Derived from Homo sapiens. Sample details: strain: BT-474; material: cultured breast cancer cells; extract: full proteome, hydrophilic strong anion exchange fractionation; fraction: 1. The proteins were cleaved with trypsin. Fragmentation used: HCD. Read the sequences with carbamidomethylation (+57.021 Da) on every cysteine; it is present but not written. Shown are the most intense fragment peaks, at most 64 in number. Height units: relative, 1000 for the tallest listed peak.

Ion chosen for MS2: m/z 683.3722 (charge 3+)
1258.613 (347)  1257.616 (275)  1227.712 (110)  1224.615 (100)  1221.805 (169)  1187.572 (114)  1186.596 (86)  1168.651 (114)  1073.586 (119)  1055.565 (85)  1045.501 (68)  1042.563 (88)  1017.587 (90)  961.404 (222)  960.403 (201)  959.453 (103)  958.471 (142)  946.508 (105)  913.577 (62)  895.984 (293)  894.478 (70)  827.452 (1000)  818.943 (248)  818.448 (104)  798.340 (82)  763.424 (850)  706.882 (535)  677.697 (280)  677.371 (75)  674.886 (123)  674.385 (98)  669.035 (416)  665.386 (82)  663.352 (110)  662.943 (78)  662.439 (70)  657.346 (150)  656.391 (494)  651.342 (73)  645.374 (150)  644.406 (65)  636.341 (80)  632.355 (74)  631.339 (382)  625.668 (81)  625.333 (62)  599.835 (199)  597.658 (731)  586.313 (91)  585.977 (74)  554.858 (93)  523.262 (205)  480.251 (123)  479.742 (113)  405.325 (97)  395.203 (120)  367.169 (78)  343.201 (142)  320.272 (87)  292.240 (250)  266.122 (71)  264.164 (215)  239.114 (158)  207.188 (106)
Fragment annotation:
1042.563 y10
599.835 y11^2 +R
657.346 y12^2 +D
706.882 y13^2 +V
763.424 y14^2 +I
827.452 y15^2 +Q
895.984 y16^2 +H
597.658 y16^3
946.508 y17^2 +T
631.339 y17^3
395.203 b3 +[+43.0058]-ITH
523.262 b4 +Q
636.341 b5 +I
818.448 y15-18^2
818.943 y15-17^2
677.371 precursor-18^3
677.697 precursor-17^3
367.169 internal THQ
Candidate: [+43.0058]-ITHQIVDRPGQQTSVIGR
Confidence in the match: 0.90
Chemical formula: C86H146N30O28; Calculated mass: 2047.0923 Da; Mass error: +1.2 ppm; Matched intensity: 47%; Protein: Pescadillo homolog (PES1, O00541); Position in protein: 373-390; Precursor neutral mass: 2047.095 Da